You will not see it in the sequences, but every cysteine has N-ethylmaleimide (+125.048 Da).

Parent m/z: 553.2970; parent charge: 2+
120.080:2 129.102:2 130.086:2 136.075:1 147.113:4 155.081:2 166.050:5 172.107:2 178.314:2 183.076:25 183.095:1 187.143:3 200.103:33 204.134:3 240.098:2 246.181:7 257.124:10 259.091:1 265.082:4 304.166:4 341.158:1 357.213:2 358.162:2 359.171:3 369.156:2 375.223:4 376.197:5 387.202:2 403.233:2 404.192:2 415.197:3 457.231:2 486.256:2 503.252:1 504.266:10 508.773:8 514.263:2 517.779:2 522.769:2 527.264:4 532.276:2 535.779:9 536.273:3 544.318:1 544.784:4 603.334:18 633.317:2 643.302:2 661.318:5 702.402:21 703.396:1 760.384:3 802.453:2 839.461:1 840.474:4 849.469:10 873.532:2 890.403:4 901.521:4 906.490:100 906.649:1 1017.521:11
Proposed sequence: AQGFVVEEVK
P(correct): 99%
Other possibilities: none
PTMs: none
Chemical formula: C50H80N12O16
Monoisotopic mass: 1104.5815 Da
Precursor error: -1.9 ppm
Intensity explained: 77%
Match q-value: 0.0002
Neutral mass: 1104.579 Da
Fragment ions:
120.080 → immonium F
129.102 → y1-H2O
130.086 → y1-NH3
147.113 → y1
172.107 → a2
183.076 → b2-NH3
200.103 → b2
240.098 → b3-NH3
246.181 → y2
257.124 → b3
259.091 → internal-EE
304.166 → internal-GFV
357.213 → y3-H2O
358.162 → internal-VEE
375.223 → y3
376.197 → a4
403.233 → internal-GFVV
404.192 → b4
457.231 → internal-VVEE
486.256 → y4-H2O
504.266 → y4
508.773 → y9-H2O^2
517.779 → y9^2
544.784 → precursor-NH3^2
603.334 → y5
702.402 → y6
849.469 → y7
906.490 → y8
1017.521 → y9-NH3

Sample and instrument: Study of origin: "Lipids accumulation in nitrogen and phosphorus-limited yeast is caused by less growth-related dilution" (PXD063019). The study covers Yarrowia lipolytica and Rhodotorula toruloides. Experimental condition: strain: IFO0880; material: cells; method: label-free data-dependent acquisition, Orbitrap Fusion Lumos. Protein digestion was performed with trypsin. Fragmentation mode: HCD.